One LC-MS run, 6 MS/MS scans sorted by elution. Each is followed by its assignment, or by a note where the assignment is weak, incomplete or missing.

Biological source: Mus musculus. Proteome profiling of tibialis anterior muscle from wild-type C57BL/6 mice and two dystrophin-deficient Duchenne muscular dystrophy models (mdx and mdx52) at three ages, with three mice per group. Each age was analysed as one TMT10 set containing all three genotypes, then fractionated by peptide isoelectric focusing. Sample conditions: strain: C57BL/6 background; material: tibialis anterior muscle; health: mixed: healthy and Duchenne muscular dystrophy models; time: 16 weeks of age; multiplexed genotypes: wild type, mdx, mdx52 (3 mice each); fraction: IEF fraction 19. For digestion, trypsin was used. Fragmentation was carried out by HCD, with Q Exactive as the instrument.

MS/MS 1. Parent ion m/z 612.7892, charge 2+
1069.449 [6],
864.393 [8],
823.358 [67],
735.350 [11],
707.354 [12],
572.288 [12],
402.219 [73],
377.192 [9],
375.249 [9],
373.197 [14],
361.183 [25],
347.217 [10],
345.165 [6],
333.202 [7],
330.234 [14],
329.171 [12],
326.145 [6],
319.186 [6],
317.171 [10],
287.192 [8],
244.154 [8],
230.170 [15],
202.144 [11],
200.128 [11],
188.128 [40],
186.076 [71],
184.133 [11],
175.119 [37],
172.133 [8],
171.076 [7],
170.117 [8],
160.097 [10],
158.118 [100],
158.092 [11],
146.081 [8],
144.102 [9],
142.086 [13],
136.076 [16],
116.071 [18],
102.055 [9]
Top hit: (tmt)-GDP(ox)GYEGER
Certainty: fair, 75%
Peak identities:
imm. E	102.06
imm. Y	136.08
y1-17	158.09
y1	175.12
cleaved tag	230.17
b1	287.19
y3	361.18
b2	402.22
b4	572.29
a5	707.35
b5	735.35
y7	823.36
b6	864.39

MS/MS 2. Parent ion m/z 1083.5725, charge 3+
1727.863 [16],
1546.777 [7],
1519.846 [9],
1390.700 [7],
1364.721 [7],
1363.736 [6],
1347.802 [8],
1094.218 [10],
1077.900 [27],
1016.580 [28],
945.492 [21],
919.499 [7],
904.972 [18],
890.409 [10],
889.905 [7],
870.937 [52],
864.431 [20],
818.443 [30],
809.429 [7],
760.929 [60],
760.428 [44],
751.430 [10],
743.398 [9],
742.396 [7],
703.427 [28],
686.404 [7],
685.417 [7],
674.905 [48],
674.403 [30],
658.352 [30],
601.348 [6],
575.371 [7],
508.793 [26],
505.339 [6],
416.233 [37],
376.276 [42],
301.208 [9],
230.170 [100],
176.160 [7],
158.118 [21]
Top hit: (tmt)-ADAGK(tmt)DANNPAEN(deam)GDAK(tmt)TDQAQK(tmt) isolated at M+2
Certainty: good, 90%
Bonds covered: 11 of 22
Peak identities:
cleaved tag	230.17
b1	301.21
y1	376.28
b2	416.23
b6^2	508.79
y3	575.37
int DAGK(tmt)	601.35
b9^2	658.35
y8^2	674.40
y8^2+i	674.91
y4-18	685.42
y4-17	686.40
y4	703.43
b11^2	742.40
y10-18^2	751.43
y10^2	760.43
y10^2+i	760.93
y11-17^2	809.43
b13^2	864.43
y6	919.50
b6	1016.58
y8	1347.80
y10	1519.85
b13	1727.86

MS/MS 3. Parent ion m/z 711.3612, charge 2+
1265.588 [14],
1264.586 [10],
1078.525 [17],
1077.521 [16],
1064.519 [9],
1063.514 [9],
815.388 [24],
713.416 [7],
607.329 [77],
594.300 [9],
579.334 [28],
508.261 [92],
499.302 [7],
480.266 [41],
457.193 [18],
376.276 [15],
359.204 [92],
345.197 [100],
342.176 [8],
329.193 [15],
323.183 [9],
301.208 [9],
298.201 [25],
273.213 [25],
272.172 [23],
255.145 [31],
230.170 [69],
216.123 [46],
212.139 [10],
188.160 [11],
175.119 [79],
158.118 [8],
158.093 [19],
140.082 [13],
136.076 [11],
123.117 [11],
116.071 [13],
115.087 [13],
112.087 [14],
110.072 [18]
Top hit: (tmt)-DYVPTE(me)DSPR
Certainty: fair, 70%
Other possibilities: (tmt)-DYVPTED(me)SPR (speculative, 15%)
Peak identities, assuming the first:
imm. R-17	112.09
imm. Y	136.08
y1-17	158.09
y1	175.12
cleaved tag	230.17
y2-17	255.15
y2	272.17
y3-17	342.18
b1	345.20
y3	359.20
int PTE(me)D	457.19
a2	480.27
b2	508.26
a3	579.33
b3	607.33
y7	815.39
b7	1063.51
b7+i	1064.52
y9	1077.52
y9+i	1078.53

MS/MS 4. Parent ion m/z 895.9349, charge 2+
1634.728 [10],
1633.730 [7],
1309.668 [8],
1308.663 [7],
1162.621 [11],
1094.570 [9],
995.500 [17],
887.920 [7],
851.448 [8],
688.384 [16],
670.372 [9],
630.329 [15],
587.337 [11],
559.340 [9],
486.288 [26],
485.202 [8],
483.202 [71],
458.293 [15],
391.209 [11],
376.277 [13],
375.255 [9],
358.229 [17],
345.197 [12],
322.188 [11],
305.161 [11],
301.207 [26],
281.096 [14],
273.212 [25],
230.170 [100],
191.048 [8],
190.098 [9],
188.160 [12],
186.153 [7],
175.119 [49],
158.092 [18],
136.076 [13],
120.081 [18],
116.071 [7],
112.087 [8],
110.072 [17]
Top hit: (tmt)-AGQTTYSGVVDC(cam)FR isolated at M+1
Certainty: tentative, 55%
Other possibilities: (tmt)-AGQTTYSGVVDC(cam)FR(cit) (speculative, 5%)
Peak identities, assuming the first:
imm. R-17	112.09
imm. F	120.08
imm. Y	136.08
y1-17	158.09
y1	175.12
cleaved tag	230.17
a1	273.21
b1	301.21
y2-17	305.16
y2	322.19
b2	358.23
a3	458.29
b3	486.29
a4	559.34
b4	587.34
b5-18	670.37
b5	688.38
b6	851.45
b8	995.50
b9	1094.57
b11	1308.66
b11+i	1309.67

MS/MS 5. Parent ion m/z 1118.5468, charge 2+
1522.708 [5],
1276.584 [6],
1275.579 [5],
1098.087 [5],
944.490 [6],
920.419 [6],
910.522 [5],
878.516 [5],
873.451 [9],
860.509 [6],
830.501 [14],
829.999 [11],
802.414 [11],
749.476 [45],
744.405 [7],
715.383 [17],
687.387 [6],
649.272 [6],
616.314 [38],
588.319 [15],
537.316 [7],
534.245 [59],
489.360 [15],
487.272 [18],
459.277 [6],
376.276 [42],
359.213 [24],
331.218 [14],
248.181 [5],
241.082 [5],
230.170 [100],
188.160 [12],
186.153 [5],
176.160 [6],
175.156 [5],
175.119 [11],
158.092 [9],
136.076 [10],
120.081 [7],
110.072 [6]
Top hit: (tmt)-EQEVSAAW(diox)QALLDAC(cam)AGR
Certainty: good, 85%
Bonds covered: 10 of 17
Peak identities:
y1-17	158.09
y1	175.12
cleaved tag	230.17
a1	331.22
b1	359.21
a2	459.28
b2	487.27
y5	534.25
a3	588.32
b3	616.31
y6	649.27
a4	687.39
b4	715.38
b5	802.41
b6	873.45
b7	944.49
y11-17	1275.58
y11-17+i	1276.58

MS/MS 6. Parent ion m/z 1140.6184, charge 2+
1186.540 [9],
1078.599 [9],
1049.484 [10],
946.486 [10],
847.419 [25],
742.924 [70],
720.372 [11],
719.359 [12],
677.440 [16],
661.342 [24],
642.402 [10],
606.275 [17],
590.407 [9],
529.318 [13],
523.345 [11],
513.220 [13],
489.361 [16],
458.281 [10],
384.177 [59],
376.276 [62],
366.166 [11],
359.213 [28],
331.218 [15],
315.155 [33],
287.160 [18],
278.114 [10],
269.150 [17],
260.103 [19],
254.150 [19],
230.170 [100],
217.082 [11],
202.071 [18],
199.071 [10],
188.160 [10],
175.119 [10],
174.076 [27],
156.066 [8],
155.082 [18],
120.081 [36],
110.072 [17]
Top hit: (tmt)-EC(cam)SLQVAEDELVSTLK(tmt) isolated at M+1
Certainty: firm, 99%
Bonds covered: 9 of 15
Peak identities:
cleaved tag	230.17
a1	331.22
b1	359.21
y1	376.28
y2	489.36
y3	590.41
b3	606.28
y4	677.44
b4	719.36
b5	847.42
b6	946.49